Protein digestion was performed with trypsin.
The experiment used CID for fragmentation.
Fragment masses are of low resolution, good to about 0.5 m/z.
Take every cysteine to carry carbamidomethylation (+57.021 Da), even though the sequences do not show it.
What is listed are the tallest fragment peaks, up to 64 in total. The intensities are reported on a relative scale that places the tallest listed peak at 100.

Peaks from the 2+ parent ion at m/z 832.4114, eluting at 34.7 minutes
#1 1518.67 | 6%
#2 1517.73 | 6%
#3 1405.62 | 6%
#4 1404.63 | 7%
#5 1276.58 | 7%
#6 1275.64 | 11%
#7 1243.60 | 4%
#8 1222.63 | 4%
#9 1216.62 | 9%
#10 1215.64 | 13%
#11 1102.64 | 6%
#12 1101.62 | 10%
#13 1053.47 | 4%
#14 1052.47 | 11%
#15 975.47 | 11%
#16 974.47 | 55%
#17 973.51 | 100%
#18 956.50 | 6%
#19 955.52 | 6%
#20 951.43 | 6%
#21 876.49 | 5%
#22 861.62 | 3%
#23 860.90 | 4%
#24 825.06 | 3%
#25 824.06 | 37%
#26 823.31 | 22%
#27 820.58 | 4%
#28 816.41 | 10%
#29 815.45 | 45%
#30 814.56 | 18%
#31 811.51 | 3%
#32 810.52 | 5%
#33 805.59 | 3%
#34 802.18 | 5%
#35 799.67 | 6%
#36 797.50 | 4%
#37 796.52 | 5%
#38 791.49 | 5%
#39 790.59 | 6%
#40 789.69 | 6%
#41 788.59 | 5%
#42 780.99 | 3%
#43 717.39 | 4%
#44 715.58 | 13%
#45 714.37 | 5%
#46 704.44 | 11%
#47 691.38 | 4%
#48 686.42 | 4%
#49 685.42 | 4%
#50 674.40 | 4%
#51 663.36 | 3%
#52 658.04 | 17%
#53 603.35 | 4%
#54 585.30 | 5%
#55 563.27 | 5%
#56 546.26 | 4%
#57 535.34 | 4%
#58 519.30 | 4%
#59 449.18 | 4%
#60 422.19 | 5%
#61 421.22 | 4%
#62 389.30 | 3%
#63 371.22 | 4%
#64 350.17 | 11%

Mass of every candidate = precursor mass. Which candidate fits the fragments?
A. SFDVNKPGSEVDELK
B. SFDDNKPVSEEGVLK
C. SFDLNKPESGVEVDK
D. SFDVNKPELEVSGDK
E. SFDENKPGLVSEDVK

Pick A, SFDVNKPGSEVDELK. Matched ions (b and y): 16 for A, 8 for B, 6 for C, 12 for D and 6 for E.

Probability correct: 99%
Peak identities: y3 389.30, y5 603.35, y8 876.49, y9 973.51, y10 1101.62, y11 1215.64, y12^2+ 658.04, y13^2+ 715.58, b3 350.17, b4 449.18, b5 563.27, b6 691.38, b12 1275.64, b13 1404.63, b14 1517.73, y3-H2O 371.22, y5-H2O 585.30, y6-H2O 714.37, y9-H2O 955.52, b5-NH3 546.26, b6-NH3 674.40, a4 421.22, a5 535.34, a6 663.36, precursor-H2O^2+ 823.31, y9 13C 974.47, y10 13C 1102.64, y11 13C 1216.62, b12 13C 1276.58, b13 13C 1405.62, b14 13C 1518.67